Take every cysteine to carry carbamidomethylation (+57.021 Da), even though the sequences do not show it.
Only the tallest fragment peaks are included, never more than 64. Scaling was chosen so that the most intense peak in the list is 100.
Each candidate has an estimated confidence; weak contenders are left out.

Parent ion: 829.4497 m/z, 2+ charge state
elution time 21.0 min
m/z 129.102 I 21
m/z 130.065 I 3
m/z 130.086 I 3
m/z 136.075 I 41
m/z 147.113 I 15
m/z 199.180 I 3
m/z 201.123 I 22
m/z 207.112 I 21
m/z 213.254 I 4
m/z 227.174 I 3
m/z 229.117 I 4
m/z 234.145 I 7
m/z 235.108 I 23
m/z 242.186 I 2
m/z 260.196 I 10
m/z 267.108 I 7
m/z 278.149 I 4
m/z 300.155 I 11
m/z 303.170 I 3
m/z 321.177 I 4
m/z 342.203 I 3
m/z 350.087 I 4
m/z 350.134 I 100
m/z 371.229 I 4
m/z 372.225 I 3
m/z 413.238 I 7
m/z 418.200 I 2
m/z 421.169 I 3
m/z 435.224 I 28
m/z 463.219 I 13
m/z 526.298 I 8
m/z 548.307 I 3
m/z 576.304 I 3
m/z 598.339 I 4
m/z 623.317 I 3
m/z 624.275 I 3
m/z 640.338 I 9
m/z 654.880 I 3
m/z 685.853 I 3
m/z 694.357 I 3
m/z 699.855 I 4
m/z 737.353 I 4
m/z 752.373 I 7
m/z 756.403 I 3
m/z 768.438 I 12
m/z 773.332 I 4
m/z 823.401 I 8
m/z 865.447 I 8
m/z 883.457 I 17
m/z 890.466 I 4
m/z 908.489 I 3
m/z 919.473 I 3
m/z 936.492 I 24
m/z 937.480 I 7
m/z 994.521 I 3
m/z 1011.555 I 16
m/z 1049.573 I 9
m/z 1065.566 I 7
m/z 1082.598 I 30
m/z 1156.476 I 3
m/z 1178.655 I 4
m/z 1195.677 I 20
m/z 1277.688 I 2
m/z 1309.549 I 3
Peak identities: 147.113 y1 +K, 260.196 y2 +I, 526.298 y4 +HE, 640.338 y5 +N, 768.438 y6 +K, 883.457 y7 +D, 1011.555 y8 +K, 1082.598 y9 +A, 1195.677 y10 +L, 598.339 y10²⁺, 654.880 y11²⁺ +I, 235.108 b2 +YA, 350.134 b3 +D, 463.219 b4 +I, 576.304 b5 +L, 890.466 b8 +AKD, 699.855 b12²⁺, 756.403 b13²⁺ +I, 129.102 y1-H2O, 130.086 y1-NH3, 242.186 y2-H2O, 371.229 y3-H2O, 623.317 y5-NH3, 865.447 y7-H2O, 994.521 y8-NH3, 1065.566 y9-NH3, 1178.655 y10-NH3, 207.112 a2, 435.224 a4, 548.307 a5, 199.180 int IL-CO, 201.123 int DI-CO, 227.174 int IL, 229.117 int DI, 267.108 int HE, 300.155 int ADI, 342.203 int DIL, 372.225 int KDK, 413.238 int ADIL, 136.075 imm(Y)
Candidate: YADILAKDKNHEIK
Probability correct: 99%
Molecular formula: C74H120N20O23 | Mass error: +0.8 ppm | Backbone bonds with an ion: 11 of 13 | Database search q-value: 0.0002 | Precursor neutral mass: 1656.885 Da

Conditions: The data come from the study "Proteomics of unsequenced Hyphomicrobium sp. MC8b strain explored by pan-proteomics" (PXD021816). Sample source (organism): Hyphomicrobium sp. MC8b. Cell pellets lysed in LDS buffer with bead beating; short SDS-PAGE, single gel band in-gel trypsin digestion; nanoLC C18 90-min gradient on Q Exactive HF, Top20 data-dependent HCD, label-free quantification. Conditions of this sample: strain: MC8b; material: cells; medium: mineral minimal medium; time: exponential phase; genome: PRJEB40967. The digest was prepared with trypsin. The experiment used Q Exactive HF as its mass spectrometer.